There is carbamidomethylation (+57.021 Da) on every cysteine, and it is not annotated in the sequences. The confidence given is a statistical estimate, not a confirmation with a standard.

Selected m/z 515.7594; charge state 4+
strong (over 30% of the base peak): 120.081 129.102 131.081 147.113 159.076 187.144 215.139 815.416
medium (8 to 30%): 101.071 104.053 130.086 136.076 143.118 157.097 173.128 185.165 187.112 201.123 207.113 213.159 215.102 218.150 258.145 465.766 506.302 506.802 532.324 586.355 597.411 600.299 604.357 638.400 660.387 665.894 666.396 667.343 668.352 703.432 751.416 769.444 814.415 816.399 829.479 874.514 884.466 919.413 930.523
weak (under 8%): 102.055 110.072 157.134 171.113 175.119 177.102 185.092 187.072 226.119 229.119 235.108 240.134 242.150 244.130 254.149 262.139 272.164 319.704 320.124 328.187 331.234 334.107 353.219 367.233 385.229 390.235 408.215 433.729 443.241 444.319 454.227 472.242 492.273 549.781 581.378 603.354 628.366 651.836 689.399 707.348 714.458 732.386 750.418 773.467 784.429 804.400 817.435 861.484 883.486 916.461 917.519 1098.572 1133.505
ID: SADDKLQGFDVDMGHIIAK
Match confidence: 0.99
PTMs: none
Formula: C89H142N24O30S
Calculated monoisotopic mass: 2059.0044 Da
Error: +2.0 ppm
Intensity explained: 36%
Bonds covered: 12 of 18
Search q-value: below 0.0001
Fragment ions:
a2	131.081
y1-H2O	129.102
F immonium	120.081
b2	159.076
y1	147.113
y8	884.466
y2-NH3	201.123
y6	638.400
y1-NH3	130.086
Q immonium	101.071
y2	218.150
y7	769.444
M immonium	104.053
y7++	385.229
H immonium	110.072
internal-GFD	320.124
internal-DDKL	472.242
y9++	492.273
y3	331.234
y10	1098.572
y8-H2O++	433.729
y10++	549.781
y6++	319.704
y4	444.319
y5	581.378
y13-NH3++	707.348
y12++	651.836

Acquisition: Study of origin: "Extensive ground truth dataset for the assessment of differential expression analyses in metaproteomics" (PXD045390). Protease used: trypsin. Spectra from Orbitrap Exploris 480, fragmentation method HCD.